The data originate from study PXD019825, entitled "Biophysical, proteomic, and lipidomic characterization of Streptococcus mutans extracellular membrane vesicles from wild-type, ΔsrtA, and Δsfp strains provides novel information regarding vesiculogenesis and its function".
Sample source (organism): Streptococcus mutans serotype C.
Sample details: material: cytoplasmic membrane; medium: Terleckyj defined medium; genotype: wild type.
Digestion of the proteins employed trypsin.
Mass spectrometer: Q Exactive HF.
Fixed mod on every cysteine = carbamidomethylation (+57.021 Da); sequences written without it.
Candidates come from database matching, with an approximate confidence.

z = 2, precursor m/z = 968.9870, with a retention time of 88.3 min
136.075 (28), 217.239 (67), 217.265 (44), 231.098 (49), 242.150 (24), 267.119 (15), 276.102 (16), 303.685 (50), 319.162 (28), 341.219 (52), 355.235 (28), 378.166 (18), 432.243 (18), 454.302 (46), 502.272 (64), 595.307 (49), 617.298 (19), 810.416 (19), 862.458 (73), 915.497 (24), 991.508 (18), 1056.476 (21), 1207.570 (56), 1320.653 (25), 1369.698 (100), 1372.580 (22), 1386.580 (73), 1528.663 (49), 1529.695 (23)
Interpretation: IESGMVITDEPGIYLDGK - 0.90
Modifications: none
Mass error: +4.9 ppm
Intensity explained: 29%
Bonds covered: 7 of 17
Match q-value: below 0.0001
From protein: Aminopeptidase P family protein (IGS65_009205, A0AAX1K256)
Location: 307-324
Protein's organism: Streptococcus mutans
Fragment ions: 862.458 y8 | 1207.570 y11 | 595.307 y5 | 136.075 imm(Y) | 319.162 y3 | 1320.653 y12 | 617.298 b6 | 432.243 y4 | 991.508 y9 | 276.102 SGM internal